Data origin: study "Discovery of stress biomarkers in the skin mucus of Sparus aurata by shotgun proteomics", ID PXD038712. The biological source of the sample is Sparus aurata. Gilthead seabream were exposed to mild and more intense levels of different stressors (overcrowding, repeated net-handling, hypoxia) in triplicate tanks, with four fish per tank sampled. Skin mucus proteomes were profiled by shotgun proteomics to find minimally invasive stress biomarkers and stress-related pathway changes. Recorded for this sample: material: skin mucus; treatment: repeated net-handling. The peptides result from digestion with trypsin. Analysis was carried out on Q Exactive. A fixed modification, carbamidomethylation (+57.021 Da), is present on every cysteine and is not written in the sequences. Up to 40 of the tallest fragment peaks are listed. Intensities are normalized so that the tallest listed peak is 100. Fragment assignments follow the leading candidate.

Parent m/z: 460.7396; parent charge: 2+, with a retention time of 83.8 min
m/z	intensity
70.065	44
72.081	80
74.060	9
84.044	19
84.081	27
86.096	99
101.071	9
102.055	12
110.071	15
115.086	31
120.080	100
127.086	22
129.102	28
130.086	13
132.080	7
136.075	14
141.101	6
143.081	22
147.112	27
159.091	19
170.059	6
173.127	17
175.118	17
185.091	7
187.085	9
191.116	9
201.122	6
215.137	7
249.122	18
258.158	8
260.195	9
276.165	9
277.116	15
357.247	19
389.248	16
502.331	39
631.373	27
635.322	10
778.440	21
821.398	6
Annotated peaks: y1 at 147.112 | y2 at 260.195 | y3 at 357.247 | y5 at 635.322 | y6 at 821.398 | y1-H2O at 129.102 | y1-NH3 at 130.086 | a2 at 258.158 | immonium P at 70.065 | immonium V at 72.081 | immonium K-NH3 at 84.081 | immonium L/I at 86.096 | immonium W at 159.091
Peptide call: VWM[Oxidation]MPLK
Estimated probability: 0.60
Lower-ranked matches: VWMM[Oxidation]PLK - 0.40